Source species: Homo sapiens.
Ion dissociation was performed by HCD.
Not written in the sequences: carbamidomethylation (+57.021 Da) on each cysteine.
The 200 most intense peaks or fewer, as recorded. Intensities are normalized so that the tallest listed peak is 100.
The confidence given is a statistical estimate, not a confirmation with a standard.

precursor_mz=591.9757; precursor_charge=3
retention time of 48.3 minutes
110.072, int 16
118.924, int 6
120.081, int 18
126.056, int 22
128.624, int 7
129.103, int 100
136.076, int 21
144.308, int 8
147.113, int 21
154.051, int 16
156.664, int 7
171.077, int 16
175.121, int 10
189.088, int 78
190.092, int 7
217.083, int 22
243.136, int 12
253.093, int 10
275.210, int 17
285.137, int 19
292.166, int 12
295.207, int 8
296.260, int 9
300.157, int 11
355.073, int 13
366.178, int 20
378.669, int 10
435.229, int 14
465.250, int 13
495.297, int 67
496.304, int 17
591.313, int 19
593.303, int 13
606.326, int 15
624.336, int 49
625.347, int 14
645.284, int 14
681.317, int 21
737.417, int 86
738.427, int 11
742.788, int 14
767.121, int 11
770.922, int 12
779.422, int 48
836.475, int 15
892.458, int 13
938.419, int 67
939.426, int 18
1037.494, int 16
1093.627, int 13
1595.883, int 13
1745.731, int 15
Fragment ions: 110.072 immonium H, 129.103 y1-18, 136.076 immonium Y, 147.113 y1, 189.088 a2, 190.092 a2 iso1, 217.083 b2, 243.136 int. EL, 253.093 int. N(deam)H, 275.210 y2, 292.166 int. YK, 300.157 int. LEG, 366.178 int. LN(deam)H, 465.250 int. LN(deam)HV, 495.297 y4, 496.304 y4 iso1, 606.326 y5-18, 624.336 y5, 681.317 b6, 737.417 y6, 770.922 y13-17^2+, 779.422 y13^2+, 836.475 y7, 938.419 b8, 939.426 b8 iso1, 1037.494 b9
Best match: SELN(deam)HVQEVLEGYKK (90%); else SELNHVQ(deam)EVLEGYKK (10%)
The peaks do not settle the modification site.
Formula: C78H124N20O27; Mass error: +6.1 ppm; Intensity explained: 70%; Backbone bonds with an ion: 8 of 14; Order taken from the database: S1-E2, L3-V6, Q7-E8, G12-Y13